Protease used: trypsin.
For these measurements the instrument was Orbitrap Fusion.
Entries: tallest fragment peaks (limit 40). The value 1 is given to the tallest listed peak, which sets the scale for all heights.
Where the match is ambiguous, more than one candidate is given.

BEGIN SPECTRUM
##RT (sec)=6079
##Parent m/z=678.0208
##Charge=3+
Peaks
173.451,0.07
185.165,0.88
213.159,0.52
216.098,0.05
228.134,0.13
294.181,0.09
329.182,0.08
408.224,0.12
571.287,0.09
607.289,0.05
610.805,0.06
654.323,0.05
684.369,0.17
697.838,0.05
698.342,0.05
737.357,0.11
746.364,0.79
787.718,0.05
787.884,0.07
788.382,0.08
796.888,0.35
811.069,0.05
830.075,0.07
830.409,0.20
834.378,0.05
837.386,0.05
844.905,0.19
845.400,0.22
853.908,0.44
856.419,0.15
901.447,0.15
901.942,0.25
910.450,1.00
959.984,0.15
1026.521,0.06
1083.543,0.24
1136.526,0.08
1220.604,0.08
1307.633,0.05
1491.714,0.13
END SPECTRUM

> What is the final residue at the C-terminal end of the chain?
Lysine (K).

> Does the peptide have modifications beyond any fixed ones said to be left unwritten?
Nope.

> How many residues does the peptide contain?
Its length is 19 residues.

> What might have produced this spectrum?
IVINTPSSHGGIGDLYNFK (confidence 0.99)

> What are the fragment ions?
[(910.450, "y17(2+)"), (185.165, "a2"), (746.364, "y14(2+)"), (213.159, "b2"), (853.908, "y16(2+)"), (796.888, "y15(2+)"), (901.942, "y17-NH3(2+)"), (1083.543, "y10"), (845.400, "y16-NH3(2+)"), (844.905, "y16-H2O(2+)"), (684.369, "y5"), (856.419, "y7"), (959.984, "y18(2+)"), (901.447, "y17-H2O(2+)"), (228.134, "int. IN"), (1491.714, "y14"), (408.224, "y3"), (737.357, "y14-H2O(2+)"), (294.181, "y2"), (571.287, "y4"), (788.382, "y15-NH3(2+)"), (1220.604, "y11"), (329.182, "int. INT"), (787.884, "y15-H2O(2+)"), (1026.521, "y9"), (610.805, "y11(2+)"), (1307.633, "y12"), (698.342, "y13(2+) M+1"), (654.323, "y12(2+)"), (697.838, "y13(2+)"), (216.098, "int. NT")]

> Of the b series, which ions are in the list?
b2.

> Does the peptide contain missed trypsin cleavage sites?
None.

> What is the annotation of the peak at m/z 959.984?
Assignment for m/z 959.984: y18(2+), i.e. the last 18 residues (VINTPSSHGGIGDLYNFK), charge 2+.